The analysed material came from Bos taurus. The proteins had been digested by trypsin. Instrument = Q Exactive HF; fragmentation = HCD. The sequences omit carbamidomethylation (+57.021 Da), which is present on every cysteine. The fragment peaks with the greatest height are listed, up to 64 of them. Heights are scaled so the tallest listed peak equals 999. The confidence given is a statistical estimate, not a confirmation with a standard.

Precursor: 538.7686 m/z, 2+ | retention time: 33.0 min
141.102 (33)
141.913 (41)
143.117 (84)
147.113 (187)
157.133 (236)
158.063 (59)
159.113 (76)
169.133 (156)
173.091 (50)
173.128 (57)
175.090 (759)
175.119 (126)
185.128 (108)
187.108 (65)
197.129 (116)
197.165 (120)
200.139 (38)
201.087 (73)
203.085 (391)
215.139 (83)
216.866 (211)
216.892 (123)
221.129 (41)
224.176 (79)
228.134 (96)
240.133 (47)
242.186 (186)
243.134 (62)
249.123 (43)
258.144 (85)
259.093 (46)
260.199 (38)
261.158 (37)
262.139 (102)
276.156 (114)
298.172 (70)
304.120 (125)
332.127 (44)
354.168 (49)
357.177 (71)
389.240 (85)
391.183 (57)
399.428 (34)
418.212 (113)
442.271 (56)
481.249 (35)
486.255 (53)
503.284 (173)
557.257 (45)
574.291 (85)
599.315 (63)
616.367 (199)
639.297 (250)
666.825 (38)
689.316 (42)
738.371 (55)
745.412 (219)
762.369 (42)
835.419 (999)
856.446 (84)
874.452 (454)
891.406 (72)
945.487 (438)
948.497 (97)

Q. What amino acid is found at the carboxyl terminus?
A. Lysine, i.e. K.

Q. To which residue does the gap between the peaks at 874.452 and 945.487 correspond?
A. The distance between the peaks is 71.035, which fits the residue mass of alanine (A), 71.037.

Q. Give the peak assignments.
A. y1 (147.113); y2 (276.156); y3 (389.240); y4 (503.284); y5 (616.367); y6 (745.412); y7 (874.452); y8 (945.487); b2 (203.085); b3 (332.127); y2-18 (258.144); y4-17 (486.255); y7-18 (856.446); a2 (175.090); internal ELN (357.177)

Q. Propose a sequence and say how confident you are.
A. MAEELNLEK (confident, 99%)

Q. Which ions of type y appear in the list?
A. y1, y2, y3, y4, y5, y6, y7 and y8.

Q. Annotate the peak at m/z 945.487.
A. The peak at m/z 945.487 is the ion y8, which here means the last 8 residues (AEELNLEK), charge 1+.

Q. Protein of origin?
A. Pituitary-specific positive transcription factor 1 (POU1F1, P10036), residues 247 to 255; the same sequence is also encoded elsewhere (other genes: 1).